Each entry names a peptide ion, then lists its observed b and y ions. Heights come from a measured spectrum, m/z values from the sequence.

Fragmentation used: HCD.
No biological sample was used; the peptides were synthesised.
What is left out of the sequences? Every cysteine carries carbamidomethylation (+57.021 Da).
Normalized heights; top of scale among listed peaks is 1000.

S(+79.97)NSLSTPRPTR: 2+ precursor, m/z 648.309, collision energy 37
	{175.119, 450} (y1)
	{313.690, 200} (y5^2+)
	{364.214, 140} (y6^2+)
	{369.081, 70} (b3)
	{373.219, 230} (y3)
	{407.730, 120} (y7^2+)
	{507.788, 230} (y9^2+)
	{564.810, 1000} (y10^2+)
	{626.373, 150} (y5)
	{814.453, 130} (y7)

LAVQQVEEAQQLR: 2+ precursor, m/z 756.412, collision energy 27
	{175.119, 160} (y1)
	{185.128, 400} (b2)
	{284.197, 190} (b3)
	{288.203, 130} (y2)
	{412.255, 200} (b4)
	{416.262, 180} (y3)
	{486.759, 20} (y8^2+)
	{540.314, 220} (b5)
	{544.320, 240} (y4)
	{550.788, 40} (y9^2+)
	{614.818, 190} (y10^2+)
	{615.357, 340} (y5)
	{639.382, 160} (b6)
	{664.352, 120} (y11^2+)
	{699.870, 20} (y12^2+)
	{744.400, 350} (y6)
	{768.425, 40} (b7)
	{873.442, 1000} (y7)
	{897.468, 30} (b8)
	{968.505, 30} (b9)
	{972.511, 690} (y8)
	{1096.563, 20} (b10)
	{1100.569, 590} (y9)
	{1224.622, 10} (b11)
	{1228.628, 250} (y10)
	{1327.696, 50} (y11)
	{1337.706, 10} (b12)

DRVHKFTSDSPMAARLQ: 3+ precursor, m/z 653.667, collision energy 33
	{147.076, 360} (y1)
	{254.635, 50} (b4^2+)
	{260.160, 70} (y2)
	{272.135, 140} (b2)
	{318.682, 550} (b5^2+)
	{345.192, 10} (y6^2+)
	{371.204, 80} (b3)
	{392.217, 540} (b6^2+)
	{393.718, 600} (y7^2+)
	{416.262, 60} (y3)
	{437.234, 50} (y8^2+)
	{442.741, 240} (b7^2+)
	{486.257, 200} (b8^2+)
	{487.299, 260} (y4)
	{508.263, 690} (b4)
	{543.770, 330} (b9^2+)
	{558.336, 720} (y5)
	{587.286, 300} (b10^2+)
	{635.812, 80} (b11^2+)
	{636.358, 270} (b5)
	{689.376, 540} (y6)
	{701.333, 50} (b12^2+)
	{726.369, 40} (y13^2+)
	{736.851, 30} (b13^2+)
	{783.426, 50} (b6)
	{786.429, 1000} (y7)
	{794.899, 10} (y14^2+)
	{850.420, 20} (b15^2+)
	{873.461, 440} (y8)
	{884.474, 30} (b7)
	{906.962, 10} (b16^2+)
	{971.506, 30} (b8)
	{988.488, 130} (y9)
	{1075.520, 160} (y10)
	{1086.533, 90} (b9)
	{1173.565, 50} (b10)
	{1176.568, 90} (y11)

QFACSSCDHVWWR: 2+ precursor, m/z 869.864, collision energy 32
	{175.119, 470} (y1)
	{276.134, 290} (b2)
	{347.171, 410} (b3)
	{361.198, 470} (y2)
	{529.735, 40} (y7^2+)
	{547.278, 1000} (y3)
	{573.251, 90} (y8^2+)
	{616.767, 110} (y9^2+)
	{646.346, 360} (y4)
	{696.782, 200} (y10^2+)
	{732.301, 190} (y11^2+)
	{783.405, 920} (y5)
	{805.835, 70} (y12^2+)
	{898.432, 160} (y6)
	{1058.463, 240} (y7)
	{1093.383, 60} (b9)
	{1145.495, 370} (y8)
	{1192.451, 50} (b10)
	{1232.527, 570} (y9)
	{1392.557, 370} (y10)
	{1463.594, 430} (y11)
	{1564.610, 20} (b12)

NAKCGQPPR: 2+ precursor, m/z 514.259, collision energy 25
	{175.119, 80} (y1)
	{186.087, 140} (b2)
	{314.182, 80} (b3)
	{369.224, 440} (y3)
	{421.719, 860} (y7^2+)
	{457.237, 260} (y8^2+)
	{474.213, 160} (b4)
	{531.234, 20} (b5)
	{554.305, 320} (y5)
	{659.293, 160} (b6)
	{714.335, 1000} (y6)
	{842.430, 260} (y7)

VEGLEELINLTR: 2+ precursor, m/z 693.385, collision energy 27
	{175.119, 80} (y1)
	{229.118, 540} (b2)
	{276.167, 160} (y2)
	{286.140, 530} (b3)
	{389.251, 80} (y3)
	{399.224, 150} (b4)
	{503.294, 460} (y4)
	{528.266, 100} (b5)
	{579.330, 20} (y10^2+)
	{616.378, 550} (y5)
	{643.851, 90} (y11^2+)
	{657.309, 90} (b6)
	{729.462, 420} (y6)
	{770.393, 120} (b7)
	{858.504, 670} (y7)
	{883.477, 50} (b8)
	{987.547, 1000} (y8)
	{997.520, 20} (b9)
	{1100.631, 110} (y9)
	{1110.604, 20} (b10)
	{1157.652, 970} (y10)
	{1286.695, 90} (y11)

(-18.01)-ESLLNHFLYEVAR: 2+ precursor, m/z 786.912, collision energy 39
	{175.119, 780} (y1)
	{199.071, 50} (b2)
	{246.156, 120} (y2)
	{312.155, 140} (b3)
	{345.224, 240} (y3)
	{425.239, 140} (b4)
	{474.267, 250} (y4)
	{517.775, 130} (y8^2+)
	{637.330, 520} (y5)
	{676.341, 250} (b6)
	{731.396, 80} (y12^2+)
	{750.414, 860} (y6)
	{823.410, 130} (b7)
	{897.483, 1000} (y7)
	{936.494, 100} (b8)
	{1034.542, 420} (y8)
	{1099.557, 70} (b9)
	{1148.585, 300} (y9)
	{1261.669, 60} (y10)

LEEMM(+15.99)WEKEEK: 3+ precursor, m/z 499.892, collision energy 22
	{147.113, 33} (y1)
	{243.134, 278} (b2)
	{276.155, 44} (y2)
	{372.177, 22} (b3)
	{498.229, 33} (y7^2+)
	{533.293, 11} (y4)
	{563.749, 111} (y8^2+)
	{611.760, 22} (b9^2+)
	{628.270, 1000} (y9^2+)
	{692.792, 578} (y10^2+)

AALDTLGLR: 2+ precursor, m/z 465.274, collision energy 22
	{143.081, 490} (b2)
	{175.119, 50} (y1)
	{256.166, 210} (b3)
	{280.182, 10} (y5^2+)
	{288.203, 30} (y2)
	{345.224, 370} (y3)
	{371.193, 130} (b4)
	{394.237, 490} (y7^2+)
	{429.756, 90} (y8^2+)
	{458.309, 220} (y4)
	{472.240, 90} (b5)
	{559.356, 480} (y5)
	{585.324, 50} (b6)
	{674.383, 1000} (y6)
	{787.467, 780} (y7)
	{858.504, 50} (y8)

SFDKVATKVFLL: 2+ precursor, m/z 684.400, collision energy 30
	{132.102, 130} (y1)
	{235.108, 530} (b2)
	{245.186, 700} (y2)
	{350.135, 480} (b3)
	{392.254, 70} (y3)
	{439.243, 180} (b8^2+)
	{478.230, 350} (b4)
	{488.777, 130} (b9^2+)
	{509.837, 290} (y9^2+)
	{562.311, 490} (b10^2+)
	{567.350, 310} (y10^2+)
	{577.298, 1000} (b5)
	{618.853, 440} (b11^2+)
	{648.335, 440} (b6)
	{720.465, 210} (y6)
	{749.383, 320} (b7)
	{791.503, 630} (y7)
	{877.478, 290} (b8)
	{890.571, 430} (y8)
	{976.546, 520} (b9)
	{1018.666, 80} (y9)
	{1123.615, 270} (b10)
	{1133.693, 160} (y10)

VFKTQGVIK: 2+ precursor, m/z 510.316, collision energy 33
	{147.113, 580} (y1)
	{247.144, 110} (b2)
	{260.197, 230} (y2)
	{387.248, 380} (y7^2+)
	{416.287, 140} (y4)
	{460.782, 420} (y8^2+)
	{476.287, 30} (b4)
	{544.345, 160} (y5)
	{645.393, 1000} (y6)
	{661.367, 120} (b6)
	{760.435, 130} (b7)
	{773.488, 990} (y7)
	{920.556, 320} (y8)